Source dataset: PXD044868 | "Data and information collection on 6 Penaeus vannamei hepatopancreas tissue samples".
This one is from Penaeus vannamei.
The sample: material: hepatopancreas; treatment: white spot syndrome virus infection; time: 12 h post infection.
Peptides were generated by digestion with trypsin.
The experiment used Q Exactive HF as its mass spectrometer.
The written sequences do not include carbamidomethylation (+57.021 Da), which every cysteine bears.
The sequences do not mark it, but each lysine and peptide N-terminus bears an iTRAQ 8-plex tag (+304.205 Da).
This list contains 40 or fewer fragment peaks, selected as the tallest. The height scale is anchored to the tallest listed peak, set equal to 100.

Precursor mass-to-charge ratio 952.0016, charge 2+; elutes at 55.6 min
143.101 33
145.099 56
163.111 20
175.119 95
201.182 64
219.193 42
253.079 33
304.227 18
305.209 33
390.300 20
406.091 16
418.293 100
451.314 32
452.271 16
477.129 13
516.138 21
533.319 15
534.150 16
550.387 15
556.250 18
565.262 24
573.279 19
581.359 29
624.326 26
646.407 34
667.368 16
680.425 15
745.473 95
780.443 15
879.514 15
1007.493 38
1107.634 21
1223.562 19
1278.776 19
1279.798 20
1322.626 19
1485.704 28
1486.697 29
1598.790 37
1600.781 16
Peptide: LYVTDSLFSPWDR
How sure: secure, 99%
PTMs: only the fixed ones
Elemental formula: C82[13C]7H131N20[15N]O25
Calculated monoisotopic mass: 1901.9830 Da
Precursor mass error: +3.0 ppm
Matched intensity: 35%
Cleavages seen: 6 of 12
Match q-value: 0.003
Protein: Putative selenium-binding protein 1 (C7M84_005089, A0A3R7PLZ1)
Location: 151-163
Organism: Penaeus vannamei
Stretches of unproven order: T4-D5, S6-S9, P10-D12
Matched peaks: {"418.293": "b1", "175.119": "y1", "1007.493": "y8", "1486.697": "y12 13C", "581.359": "b2", "1485.704": "y12", "390.300": "a1", "573.279": "y4", "1322.626": "y11", "1223.562": "y10", "556.250": "y4-NH3", "680.425": "b3"}